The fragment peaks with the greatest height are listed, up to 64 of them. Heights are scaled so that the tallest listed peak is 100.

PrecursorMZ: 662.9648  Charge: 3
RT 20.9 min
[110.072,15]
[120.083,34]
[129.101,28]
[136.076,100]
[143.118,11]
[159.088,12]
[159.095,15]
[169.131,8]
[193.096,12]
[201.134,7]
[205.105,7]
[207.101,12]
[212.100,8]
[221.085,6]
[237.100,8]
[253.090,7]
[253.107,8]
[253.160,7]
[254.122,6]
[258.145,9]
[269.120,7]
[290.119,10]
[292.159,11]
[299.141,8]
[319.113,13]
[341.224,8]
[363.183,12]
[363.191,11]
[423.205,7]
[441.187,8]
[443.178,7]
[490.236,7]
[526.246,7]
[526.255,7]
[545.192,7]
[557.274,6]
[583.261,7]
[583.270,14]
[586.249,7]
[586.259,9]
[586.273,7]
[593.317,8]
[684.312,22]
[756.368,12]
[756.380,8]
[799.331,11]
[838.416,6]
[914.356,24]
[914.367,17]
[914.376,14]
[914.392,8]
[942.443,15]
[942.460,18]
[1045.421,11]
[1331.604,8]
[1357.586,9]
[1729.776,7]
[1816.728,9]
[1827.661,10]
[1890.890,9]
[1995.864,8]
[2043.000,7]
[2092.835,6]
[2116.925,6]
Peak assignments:
imm. Y	136.076
a2	143.118
imm. W	159.095
y2-H2O	258.145
y3	363.191
y4	526.255
y5	583.270
b9-NH3^2	586.249
internal YKMY	586.273
b5	593.317
y6	684.312
b6	756.380
y8	914.376
b7	942.460
y9	1045.421
y14	1816.728
Ranking:
  GLYKMYWMDDTGYSEK (confidence 99%)
Elemental formula: C90H127N19O28S2
Mass error: +9.4 ppm
Species: Homo sapiens
Observed mass: 1985.873 Da
Order taken from the database: G1-L2, Y3-M5, S14-K16

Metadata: This one is from Homo sapiens. Conditions of this sample: run type: fraction series; strain: IHW09061; material: HLA-homozygous B lymphoblastoid cells; medium: RPMI with 15% fetal bovine serum and sodium pyruvate; extract: HLA-DQ-bound peptides (SPVL3 antibody affinity eluate); fraction: RP-HPLC fraction 23. The workflow contained no protease digestion step. Acquisition was done on TripleTOF 5600.